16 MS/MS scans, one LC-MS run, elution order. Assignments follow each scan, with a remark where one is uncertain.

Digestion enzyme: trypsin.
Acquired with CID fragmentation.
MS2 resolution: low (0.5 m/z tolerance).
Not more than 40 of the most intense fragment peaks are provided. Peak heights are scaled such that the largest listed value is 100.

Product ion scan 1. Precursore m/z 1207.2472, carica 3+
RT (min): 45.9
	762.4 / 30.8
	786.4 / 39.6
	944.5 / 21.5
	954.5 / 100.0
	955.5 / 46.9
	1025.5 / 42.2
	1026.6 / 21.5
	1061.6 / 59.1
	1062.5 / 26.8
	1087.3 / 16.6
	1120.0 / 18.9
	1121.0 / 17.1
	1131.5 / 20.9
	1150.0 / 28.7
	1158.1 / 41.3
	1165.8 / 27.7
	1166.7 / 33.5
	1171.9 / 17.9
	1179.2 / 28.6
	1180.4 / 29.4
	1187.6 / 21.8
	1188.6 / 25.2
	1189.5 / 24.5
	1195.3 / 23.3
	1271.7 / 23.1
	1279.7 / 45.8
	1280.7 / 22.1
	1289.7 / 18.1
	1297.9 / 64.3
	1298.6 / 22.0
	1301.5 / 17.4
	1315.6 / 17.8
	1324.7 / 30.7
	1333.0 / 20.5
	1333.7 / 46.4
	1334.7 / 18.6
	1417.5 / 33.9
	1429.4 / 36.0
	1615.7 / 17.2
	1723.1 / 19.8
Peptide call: RPPNPTVVAEPEGTTNGTTNGDDSGEAPAPLTTAQR at M+1
ID confidence: 0.85
Assignments: 762.4: b7 | 786.4: y7 | 954.5: y9 | 955.5: y9 M+1 | 1025.5: y10 | 1026.6: y10 M+1 | 1061.6: b10 | 1062.5: b10 M+1 | 1087.3: y22²⁺ | 1166.7: y24²⁺ | 1279.7: y26²⁺ | 1297.9: b26²⁺ | 1298.6: y13 | 1333.0: b27²⁺ | 1417.5: b29²⁺ | 1429.4: y29²⁺ | 1723.1: b35²⁺ or y35-H2O²⁺

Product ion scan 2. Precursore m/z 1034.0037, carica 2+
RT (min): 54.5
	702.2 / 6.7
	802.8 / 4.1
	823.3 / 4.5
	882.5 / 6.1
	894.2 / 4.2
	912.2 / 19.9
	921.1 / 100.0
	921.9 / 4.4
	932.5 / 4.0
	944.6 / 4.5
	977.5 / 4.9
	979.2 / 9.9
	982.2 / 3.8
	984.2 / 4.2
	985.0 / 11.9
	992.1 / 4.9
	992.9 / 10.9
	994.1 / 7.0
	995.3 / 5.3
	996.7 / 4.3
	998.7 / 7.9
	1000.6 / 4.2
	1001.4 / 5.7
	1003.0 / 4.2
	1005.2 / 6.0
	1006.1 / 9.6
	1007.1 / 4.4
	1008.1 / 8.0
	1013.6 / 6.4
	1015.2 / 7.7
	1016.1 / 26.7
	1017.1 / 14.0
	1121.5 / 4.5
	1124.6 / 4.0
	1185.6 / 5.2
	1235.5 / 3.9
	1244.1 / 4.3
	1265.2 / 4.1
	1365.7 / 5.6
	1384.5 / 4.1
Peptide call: ILPN(+0.98)GTGEVNQAGIDYYNK
ID confidence: 0.70
Assignments: 702.2: y5 | 882.5: b9 | 912.2: y17-H2O²⁺ | 921.1: y17²⁺ | 977.5: y18²⁺ | 1124.6: b11 | 1185.6: y10 | 1235.5: b13-NH3 | 1365.7: b14

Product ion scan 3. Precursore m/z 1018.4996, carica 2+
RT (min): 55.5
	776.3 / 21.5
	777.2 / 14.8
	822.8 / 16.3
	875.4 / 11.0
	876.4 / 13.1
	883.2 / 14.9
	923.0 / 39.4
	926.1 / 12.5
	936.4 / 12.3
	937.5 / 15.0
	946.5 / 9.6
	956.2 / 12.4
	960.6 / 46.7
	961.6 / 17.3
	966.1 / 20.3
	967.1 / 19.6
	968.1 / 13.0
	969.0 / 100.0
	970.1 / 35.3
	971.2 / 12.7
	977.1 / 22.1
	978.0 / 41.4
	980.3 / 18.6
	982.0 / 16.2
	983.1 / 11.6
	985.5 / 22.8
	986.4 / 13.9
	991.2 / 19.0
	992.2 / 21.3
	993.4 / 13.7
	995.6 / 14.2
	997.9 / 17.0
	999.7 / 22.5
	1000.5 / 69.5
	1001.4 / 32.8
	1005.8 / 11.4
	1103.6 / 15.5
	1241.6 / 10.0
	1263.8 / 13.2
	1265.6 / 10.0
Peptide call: GVTC(+57.02)QLISSTIVDSNNGNR at M+1
ID confidence: 0.50
Assignments: 776.3: y7 | 875.4: y8 | 946.5: b9 | 1241.6: b12-H2O | 1263.8: y12

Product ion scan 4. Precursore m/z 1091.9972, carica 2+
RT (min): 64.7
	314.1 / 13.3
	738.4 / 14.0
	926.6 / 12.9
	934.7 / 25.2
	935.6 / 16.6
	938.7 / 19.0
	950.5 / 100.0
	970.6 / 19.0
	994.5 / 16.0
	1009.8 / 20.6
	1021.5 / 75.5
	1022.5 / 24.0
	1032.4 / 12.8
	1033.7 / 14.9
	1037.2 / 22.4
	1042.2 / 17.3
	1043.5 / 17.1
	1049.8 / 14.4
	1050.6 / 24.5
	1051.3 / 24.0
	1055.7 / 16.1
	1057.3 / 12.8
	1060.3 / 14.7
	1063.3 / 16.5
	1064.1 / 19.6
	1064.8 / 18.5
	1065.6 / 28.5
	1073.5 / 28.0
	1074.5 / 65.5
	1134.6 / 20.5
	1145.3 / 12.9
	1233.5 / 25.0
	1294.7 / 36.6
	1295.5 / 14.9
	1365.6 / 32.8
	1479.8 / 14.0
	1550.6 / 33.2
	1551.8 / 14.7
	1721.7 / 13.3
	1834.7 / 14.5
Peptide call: WGC(+57.02)NN(+0.98)GQAC(+57.02)IAPDYIITTK
ID confidence: 0.75
Also possible: WGC(+57.02)N(+0.98)NGQAC(+57.02)IAPDYIITTK (confidence 0.15); WGC(+57.02)NNGQ(+0.98)AC(+57.02)IAPDYIITTK (confidence 0.05)
Assignments, assuming the first: 738.4: y6 | 950.5: y8 | 970.6: y17²⁺ | 1021.5: y9 | 1022.5: y9 M+1 | 1134.6: y10 | 1145.3: b10-NH3 | 1233.5: b11 | 1294.7: y11 | 1295.5: y11 M+1 | 1365.6: y12 | 1550.6: y14 | 1551.8: y14 M+1 | 1721.7: b15 | 1834.7: b16

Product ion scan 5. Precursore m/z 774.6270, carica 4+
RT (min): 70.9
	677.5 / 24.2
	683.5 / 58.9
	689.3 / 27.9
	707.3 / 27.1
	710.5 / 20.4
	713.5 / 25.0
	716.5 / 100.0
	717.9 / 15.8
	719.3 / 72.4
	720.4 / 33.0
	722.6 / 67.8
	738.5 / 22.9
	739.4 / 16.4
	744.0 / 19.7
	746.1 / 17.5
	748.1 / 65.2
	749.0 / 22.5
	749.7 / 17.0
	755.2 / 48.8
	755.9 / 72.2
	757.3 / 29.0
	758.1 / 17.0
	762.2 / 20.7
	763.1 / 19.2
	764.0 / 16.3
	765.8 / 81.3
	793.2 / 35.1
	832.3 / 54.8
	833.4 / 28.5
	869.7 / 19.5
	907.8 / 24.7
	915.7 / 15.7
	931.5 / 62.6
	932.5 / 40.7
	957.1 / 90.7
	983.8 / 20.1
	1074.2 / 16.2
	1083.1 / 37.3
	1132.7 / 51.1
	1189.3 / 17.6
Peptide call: LNFDALN(+0.98)GDKDHGGVHDGTTVVLWEWAK
ID confidence: 0.55
Also possible: LN(+0.98)FDALNGDKDHGGVHDGTTVVLWEWAK (confidence 0.15)
Assignments, assuming the first: 719.3: y5 | 720.4: y5 M+1 | 722.6: b21³⁺ | 793.2: b23³⁺ | 832.3: y6 | 833.4: y6 M+1 | 931.5: y7 | 957.1: y26³⁺ | 1074.2: b21-H2O²⁺ | 1083.1: b21²⁺ | 1132.7: b22²⁺ | 1189.3: b23²⁺

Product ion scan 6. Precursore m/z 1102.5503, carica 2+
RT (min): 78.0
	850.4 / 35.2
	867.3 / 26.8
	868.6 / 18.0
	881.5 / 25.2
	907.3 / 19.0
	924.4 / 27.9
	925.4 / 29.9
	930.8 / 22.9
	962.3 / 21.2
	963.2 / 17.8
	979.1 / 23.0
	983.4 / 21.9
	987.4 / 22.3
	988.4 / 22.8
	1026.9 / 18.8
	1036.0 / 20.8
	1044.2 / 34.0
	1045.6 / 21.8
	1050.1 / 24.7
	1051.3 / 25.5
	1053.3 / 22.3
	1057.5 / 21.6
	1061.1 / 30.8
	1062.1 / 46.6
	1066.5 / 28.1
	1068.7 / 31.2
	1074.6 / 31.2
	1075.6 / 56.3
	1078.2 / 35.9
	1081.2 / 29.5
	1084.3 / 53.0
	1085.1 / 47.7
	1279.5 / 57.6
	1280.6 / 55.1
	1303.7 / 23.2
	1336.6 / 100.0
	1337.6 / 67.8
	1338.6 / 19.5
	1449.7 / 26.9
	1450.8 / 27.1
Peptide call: YFNVMVLGPAQSPYEGGVFK at M+1
ID confidence: 0.60
Assignments: 850.4: b7-NH3 | 867.3: b7 | 907.3: b8-NH3 | 924.4: b8 | 983.4: y9 | 1279.5: y12 | 1280.6: y12 M+1 | 1336.6: y13 | 1337.6: y13 M+1 | 1449.7: y14 | 1450.8: y14 M+1

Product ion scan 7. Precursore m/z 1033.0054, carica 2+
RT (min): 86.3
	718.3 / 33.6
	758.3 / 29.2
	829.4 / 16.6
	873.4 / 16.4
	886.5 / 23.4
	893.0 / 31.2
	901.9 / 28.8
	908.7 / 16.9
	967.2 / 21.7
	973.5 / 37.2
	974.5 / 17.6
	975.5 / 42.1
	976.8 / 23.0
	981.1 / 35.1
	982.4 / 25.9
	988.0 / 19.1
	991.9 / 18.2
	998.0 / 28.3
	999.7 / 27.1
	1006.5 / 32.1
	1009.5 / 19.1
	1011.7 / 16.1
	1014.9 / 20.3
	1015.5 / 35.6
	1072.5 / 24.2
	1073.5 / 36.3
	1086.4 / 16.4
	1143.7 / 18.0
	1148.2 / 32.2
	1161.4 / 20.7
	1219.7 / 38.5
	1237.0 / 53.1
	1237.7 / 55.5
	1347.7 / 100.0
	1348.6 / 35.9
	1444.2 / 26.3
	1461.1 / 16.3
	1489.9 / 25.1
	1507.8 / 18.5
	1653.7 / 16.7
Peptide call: DFVN(+0.98)GAIGAFVSGATVYGYR
ID confidence: 0.90
Assignments: 718.3: b7 | 758.3: b8-NH3 or y6 | 829.4: y7 or b9-NH3 | 886.5: y8 | 901.9: y18²⁺ | 973.5: y9 | 974.5: y9 M+1 | 975.5: y19²⁺ or b10-H2O | 1072.5: y10 | 1219.7: y11 | 1347.7: y13 | 1348.6: y13 M+1 | 1507.8: b16 | 1653.7: b17-NH3

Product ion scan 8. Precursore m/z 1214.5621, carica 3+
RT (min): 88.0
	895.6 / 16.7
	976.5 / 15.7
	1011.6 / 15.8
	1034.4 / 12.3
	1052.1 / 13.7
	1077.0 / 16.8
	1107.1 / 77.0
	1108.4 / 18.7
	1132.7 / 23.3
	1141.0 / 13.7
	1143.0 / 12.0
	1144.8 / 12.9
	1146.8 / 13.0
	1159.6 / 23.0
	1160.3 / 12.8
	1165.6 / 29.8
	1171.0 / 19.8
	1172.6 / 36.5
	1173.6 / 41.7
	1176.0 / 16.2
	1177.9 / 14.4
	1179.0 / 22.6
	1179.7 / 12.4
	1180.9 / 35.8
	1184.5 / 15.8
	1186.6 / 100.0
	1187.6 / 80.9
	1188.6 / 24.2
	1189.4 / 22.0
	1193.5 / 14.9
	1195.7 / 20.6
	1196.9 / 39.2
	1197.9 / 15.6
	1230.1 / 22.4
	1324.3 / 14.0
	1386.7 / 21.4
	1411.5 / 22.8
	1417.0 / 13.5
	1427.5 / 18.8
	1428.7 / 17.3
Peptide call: DVETPSYELMDM(+15.99)PQAGASSVQSLPLSPLADAC(+57.02)SR at M+3
ID confidence: 0.40
Also possible: DVETPSYELM(+15.99)DMPQAGASSVQSLPLSPLADAC(+57.02)SR at M+3 (confidence 0.15)
Assignments, assuming the first: 976.5: y9 | 1034.4: b9 | 1165.6: b10 | 1186.6: y11 | 1187.6: y11 M+1 | 1386.7: y13 | 1427.5: b12

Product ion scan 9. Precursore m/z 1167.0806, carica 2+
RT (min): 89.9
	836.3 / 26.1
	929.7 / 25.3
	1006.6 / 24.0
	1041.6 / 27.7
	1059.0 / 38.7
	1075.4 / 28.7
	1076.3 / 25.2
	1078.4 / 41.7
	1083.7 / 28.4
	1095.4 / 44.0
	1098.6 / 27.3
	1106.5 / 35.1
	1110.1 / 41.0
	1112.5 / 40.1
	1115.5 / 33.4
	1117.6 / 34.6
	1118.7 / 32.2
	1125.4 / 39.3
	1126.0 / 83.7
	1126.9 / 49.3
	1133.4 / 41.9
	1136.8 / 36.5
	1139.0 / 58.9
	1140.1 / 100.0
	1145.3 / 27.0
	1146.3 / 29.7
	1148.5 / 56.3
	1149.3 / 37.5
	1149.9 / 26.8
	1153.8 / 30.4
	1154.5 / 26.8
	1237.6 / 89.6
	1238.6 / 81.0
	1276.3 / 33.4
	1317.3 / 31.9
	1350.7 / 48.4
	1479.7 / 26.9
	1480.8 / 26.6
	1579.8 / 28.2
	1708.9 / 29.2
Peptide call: YFNTVEVELPVYNAIEEFR at M+1
ID confidence: 0.75
Assignments: 836.3: b7-NH3 | 1041.6: y8 | 1095.4: b9 | 1237.6: y10 | 1238.6: y10 M+1 | 1350.7: y11 | 1479.7: y12 | 1480.8: y12 M+1

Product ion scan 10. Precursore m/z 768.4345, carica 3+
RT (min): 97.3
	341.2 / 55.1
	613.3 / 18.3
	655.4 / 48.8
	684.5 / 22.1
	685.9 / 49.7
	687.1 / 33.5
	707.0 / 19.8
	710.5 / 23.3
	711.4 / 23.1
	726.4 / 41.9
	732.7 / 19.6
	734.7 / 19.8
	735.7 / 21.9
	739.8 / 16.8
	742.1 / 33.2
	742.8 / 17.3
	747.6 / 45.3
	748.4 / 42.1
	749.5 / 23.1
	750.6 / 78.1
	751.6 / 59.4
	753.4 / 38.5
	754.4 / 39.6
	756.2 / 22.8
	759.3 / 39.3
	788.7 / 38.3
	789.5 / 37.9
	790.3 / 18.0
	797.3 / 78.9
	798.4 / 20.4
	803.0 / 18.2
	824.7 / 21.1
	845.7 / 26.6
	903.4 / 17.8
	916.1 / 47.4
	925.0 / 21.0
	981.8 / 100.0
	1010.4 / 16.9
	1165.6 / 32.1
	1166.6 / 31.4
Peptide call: AVIDDVLAPLNLDEIGSILPPK at M+1
ID confidence: 0.90
Assignments: 341.2: y3 | 613.3: b6 | 726.4: b7 | 739.8: b14²⁺ | 753.4: y14²⁺ | 788.7: y15²⁺ | 797.3: b8 | 798.4: b8 M+1 | 824.7: y8 or b16²⁺ | 845.7: y16²⁺ | 916.1: b18-H2O²⁺ | 925.0: b18²⁺ | 981.8: b19²⁺ | 1010.4: y19²⁺

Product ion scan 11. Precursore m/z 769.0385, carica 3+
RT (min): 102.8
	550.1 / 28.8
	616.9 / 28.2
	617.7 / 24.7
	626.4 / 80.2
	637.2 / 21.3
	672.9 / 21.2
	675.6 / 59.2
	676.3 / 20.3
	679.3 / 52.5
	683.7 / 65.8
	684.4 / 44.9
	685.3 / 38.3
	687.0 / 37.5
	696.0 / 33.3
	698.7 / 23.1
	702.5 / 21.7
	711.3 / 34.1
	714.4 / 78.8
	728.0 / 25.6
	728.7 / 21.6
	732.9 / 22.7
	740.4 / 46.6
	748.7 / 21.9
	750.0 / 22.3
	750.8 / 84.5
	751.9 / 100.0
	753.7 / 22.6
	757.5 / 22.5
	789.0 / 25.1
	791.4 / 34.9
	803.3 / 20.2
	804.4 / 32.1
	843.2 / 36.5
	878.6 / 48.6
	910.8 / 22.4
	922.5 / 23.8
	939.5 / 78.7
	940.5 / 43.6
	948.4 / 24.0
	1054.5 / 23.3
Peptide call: N(+0.98)GELANLLIDPEFAQEIM(+15.99)DR
ID confidence: 0.60
Also possible: NGELAN(+0.98)LLIDPEFAQEIM(+15.99)DR (confidence 0.15)
Assignments, assuming the first: 550.1: y4 | 626.4: y10²⁺ | 679.3: y5 | 683.7: y11²⁺ | 714.4: b13²⁺ | 740.4: y12²⁺ | 750.0: b14²⁺ | 878.6: b16²⁺ or y7 | 910.8: y15²⁺ | 922.5: b9-NH3 | 939.5: b9 | 940.5: b9 M+1 | 1054.5: b10

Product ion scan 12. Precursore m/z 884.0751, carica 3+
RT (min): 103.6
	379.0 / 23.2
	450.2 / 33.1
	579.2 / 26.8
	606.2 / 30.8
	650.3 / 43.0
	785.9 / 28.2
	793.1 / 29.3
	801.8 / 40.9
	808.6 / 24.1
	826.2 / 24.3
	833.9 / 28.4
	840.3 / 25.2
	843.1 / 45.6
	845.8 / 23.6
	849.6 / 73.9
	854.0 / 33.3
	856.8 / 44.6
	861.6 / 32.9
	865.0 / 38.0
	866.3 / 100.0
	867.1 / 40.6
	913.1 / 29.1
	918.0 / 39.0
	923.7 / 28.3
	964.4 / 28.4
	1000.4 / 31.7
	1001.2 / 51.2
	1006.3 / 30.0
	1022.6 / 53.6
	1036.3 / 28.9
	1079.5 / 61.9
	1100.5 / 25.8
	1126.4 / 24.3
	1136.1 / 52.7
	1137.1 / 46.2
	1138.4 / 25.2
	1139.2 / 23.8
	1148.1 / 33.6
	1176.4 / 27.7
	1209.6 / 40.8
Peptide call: DFGGASASSDPAILAYDDFVAEAFGR at M+1
ID confidence: 0.90
Assignments: 379.0: y3 | 450.2: y4 | 579.2: y5 | 606.2: b7 | 650.3: y6 | 964.4: a11 | 1000.4: b20²⁺ | 1022.6: y19²⁺ | 1036.3: b21²⁺ | 1100.5: b22²⁺ | 1126.4: y10 | 1136.1: b23²⁺ | 1176.4: b13 | 1209.6: b24²⁺

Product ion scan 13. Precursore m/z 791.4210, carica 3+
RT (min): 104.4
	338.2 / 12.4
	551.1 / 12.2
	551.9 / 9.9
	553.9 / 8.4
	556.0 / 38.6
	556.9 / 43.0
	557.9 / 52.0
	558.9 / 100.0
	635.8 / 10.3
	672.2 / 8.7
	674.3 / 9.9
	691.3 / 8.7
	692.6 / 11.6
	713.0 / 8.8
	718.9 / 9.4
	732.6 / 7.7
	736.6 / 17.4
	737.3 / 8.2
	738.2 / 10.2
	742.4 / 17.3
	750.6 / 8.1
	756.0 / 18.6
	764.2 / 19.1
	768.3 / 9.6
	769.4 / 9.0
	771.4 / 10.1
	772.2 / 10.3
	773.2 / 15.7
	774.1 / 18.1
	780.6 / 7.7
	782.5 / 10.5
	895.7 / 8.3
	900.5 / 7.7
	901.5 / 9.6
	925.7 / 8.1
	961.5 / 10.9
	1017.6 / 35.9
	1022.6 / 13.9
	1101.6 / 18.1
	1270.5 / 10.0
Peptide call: DLDSQDLLEQLPALQQLLYR at M+1
ID confidence: 0.90
Assignments: 338.2: y2 | 635.8: b11²⁺ | 672.2: y11²⁺ | 674.3: b6 or y5-H2O | 692.6: y5 | 736.6: y12²⁺ | 895.7: b16-H2O²⁺ | 900.5: b8 | 1017.6: b18²⁺ | 1101.6: y9 | 1270.5: b11

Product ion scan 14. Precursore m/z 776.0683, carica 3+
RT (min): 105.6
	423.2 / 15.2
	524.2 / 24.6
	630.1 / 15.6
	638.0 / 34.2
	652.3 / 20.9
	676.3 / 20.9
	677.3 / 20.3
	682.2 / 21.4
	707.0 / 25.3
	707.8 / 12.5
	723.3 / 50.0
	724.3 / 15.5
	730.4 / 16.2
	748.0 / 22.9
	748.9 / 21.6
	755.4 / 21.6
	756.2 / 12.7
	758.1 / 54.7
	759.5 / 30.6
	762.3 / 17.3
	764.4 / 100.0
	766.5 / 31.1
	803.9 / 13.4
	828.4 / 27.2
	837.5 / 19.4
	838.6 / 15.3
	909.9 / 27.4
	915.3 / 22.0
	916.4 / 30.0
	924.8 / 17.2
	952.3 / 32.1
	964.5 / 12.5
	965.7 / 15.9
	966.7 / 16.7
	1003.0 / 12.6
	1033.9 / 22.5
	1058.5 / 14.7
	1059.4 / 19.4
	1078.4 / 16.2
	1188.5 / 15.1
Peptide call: ASYGVENPIFAVIQLAQTTM(+15.99)R at M+1
ID confidence: 0.85
Assignments: 423.2: y3 | 524.2: y4 | 652.3: y5 | 723.3: y6 | 724.3: y6 M+1 | 828.4: b16-H2O²⁺ | 837.5: b16²⁺ | 924.8: y16²⁺ | 952.3: b18²⁺ | 964.5: y8 | 1003.0: y18²⁺ or b19²⁺ | 1078.4: b10

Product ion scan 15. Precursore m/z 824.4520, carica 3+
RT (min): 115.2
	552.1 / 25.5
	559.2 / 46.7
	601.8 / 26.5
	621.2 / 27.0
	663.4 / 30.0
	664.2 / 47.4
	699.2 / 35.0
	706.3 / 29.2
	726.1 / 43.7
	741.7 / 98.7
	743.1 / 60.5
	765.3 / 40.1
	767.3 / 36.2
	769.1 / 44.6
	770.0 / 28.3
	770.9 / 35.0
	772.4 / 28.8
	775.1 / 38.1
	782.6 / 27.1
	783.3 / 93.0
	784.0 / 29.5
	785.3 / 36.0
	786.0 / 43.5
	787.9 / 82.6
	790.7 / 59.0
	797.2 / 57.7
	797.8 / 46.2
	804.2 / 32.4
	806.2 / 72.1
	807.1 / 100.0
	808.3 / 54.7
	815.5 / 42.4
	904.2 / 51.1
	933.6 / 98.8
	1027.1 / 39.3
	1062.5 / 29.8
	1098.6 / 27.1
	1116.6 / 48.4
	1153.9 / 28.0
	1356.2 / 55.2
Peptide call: LEAEDTQLIDLIPLLEFVATAR at M+1
ID confidence: 0.60
Assignments: 621.2: b11²⁺ | 664.2: y6 | 783.3: b14²⁺ | 786.0: y14²⁺ | 904.2: b16²⁺ | 1027.1: b18²⁺ | 1062.5: b19²⁺ | 1098.6: y10-H2O | 1116.6: y10

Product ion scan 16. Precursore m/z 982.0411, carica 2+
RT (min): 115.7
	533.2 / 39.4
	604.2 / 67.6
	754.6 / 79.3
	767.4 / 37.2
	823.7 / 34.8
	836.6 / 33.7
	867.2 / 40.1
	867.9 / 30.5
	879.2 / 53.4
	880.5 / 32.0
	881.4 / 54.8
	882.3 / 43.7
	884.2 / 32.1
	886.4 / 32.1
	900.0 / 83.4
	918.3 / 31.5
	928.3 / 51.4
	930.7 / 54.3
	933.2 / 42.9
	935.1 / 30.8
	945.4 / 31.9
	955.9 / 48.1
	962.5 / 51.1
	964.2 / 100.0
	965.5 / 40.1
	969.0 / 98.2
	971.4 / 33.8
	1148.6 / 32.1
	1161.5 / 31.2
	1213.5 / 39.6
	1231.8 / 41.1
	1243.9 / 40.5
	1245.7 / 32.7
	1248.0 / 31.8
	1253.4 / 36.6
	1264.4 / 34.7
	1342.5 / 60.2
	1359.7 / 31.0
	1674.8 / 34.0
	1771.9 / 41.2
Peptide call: EDIAIVLISQYIANMIR at M+1
ID confidence: 0.98
Assignments: 533.2: y4 | 604.2: y5 | 767.4: y13²⁺ | 1245.7: b11 | 1674.8: b15